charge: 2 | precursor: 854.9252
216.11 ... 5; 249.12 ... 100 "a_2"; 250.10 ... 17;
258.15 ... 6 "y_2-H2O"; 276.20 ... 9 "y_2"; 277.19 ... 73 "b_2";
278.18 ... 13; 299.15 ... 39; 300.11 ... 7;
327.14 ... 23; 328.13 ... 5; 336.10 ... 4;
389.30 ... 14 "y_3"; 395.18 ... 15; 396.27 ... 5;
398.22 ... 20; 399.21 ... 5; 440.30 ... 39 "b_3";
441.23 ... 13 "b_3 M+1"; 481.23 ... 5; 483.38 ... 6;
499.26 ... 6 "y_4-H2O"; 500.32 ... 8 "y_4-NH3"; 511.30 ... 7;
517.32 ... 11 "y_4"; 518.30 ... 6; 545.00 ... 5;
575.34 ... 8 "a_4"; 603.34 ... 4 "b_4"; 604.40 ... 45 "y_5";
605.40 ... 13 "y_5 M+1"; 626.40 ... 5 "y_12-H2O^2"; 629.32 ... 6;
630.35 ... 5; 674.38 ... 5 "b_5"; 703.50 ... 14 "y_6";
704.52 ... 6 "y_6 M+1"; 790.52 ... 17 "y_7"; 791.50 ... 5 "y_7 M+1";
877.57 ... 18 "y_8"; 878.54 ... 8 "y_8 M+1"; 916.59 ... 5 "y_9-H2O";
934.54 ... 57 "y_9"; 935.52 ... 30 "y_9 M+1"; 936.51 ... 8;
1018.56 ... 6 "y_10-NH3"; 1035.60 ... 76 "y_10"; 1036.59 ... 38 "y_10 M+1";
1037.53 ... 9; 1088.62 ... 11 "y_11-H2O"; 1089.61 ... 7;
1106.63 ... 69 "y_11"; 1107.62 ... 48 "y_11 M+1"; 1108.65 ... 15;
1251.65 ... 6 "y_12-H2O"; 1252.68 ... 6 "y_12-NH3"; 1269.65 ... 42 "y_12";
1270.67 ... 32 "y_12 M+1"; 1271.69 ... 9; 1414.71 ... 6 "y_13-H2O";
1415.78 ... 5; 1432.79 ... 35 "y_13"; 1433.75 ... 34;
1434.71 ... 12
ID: YIYYATGSSVSQLEK - 0.99
Modifications: none
Theoretical neutral mass: 1707.8356 Da
Precursor error: +0.2 ppm
Bonds covered: 12 of 14
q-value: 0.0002
Stretches of unproven order: Y1-I2, E14-K15

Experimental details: The protease here was trypsin. Precursors were fragmented using HCD; instrument: Orbitrap Fusion Lumos. MS2 resolution: low (0.5 m/z tolerance).